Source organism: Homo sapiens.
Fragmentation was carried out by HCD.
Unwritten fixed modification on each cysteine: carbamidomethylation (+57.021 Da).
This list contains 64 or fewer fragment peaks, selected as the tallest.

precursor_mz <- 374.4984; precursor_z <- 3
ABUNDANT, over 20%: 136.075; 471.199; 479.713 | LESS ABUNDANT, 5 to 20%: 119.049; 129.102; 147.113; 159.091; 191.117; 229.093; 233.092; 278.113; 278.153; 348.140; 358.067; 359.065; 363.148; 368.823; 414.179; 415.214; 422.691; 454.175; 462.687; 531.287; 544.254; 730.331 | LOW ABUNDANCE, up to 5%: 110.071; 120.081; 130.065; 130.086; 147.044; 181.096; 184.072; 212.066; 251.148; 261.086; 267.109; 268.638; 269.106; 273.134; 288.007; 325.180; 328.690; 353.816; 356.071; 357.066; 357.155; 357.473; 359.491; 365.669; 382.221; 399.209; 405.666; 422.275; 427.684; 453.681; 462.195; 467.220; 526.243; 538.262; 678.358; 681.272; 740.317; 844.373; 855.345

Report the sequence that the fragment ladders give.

The neutral mass calculated from the precursor m/z 374.4984 and charge 3+ is 1120.473 Da.

With water plus a proton (19.018) as the starting point, the y ladder from the C-terminus reads:
y1 147.113: +128.095 = K
y2 278.153: +131.040 = M
y3 415.214: +137.061 = H
y4 544.254: +129.040 = E
y5 730.331: +186.077 = W
y6 844.373: +114.042 = N
From the last y ion up to MH+: 277.11 = a gap, perhaps N + Y

These steps get as far as (277.11 Da)NWEHMK, leaving the gaps open.

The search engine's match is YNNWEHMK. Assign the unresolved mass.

- YN: calculated 277.106, observed 277.11
Whole peptide: calculated 1120.476 Da, measured 1120.473.

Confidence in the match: 0.99
Assigned peaks: {"imm H": 110.071, "y1-H2O": 129.102, "y1-NH3": 130.086, "imm Y": 136.075, "y1": 147.113, "imm W": 159.091, "internal NN": 229.093, "b2-NH3": 261.086, "internal EH": 267.109, "internal HM": 269.106, "b2": 278.113, "y2": 278.153, "y5-NH3++": 357.155, "y5++": 365.669, "parent-NH3+++": 368.823, "y6-NH3++": 414.179, "y3": 415.214, "y6++": 422.691, "y7-NH3++": 471.199, "y7++": 479.713, "y4-H2O": 526.243, "y4": 544.254, "y5": 730.331, "y6": 844.373}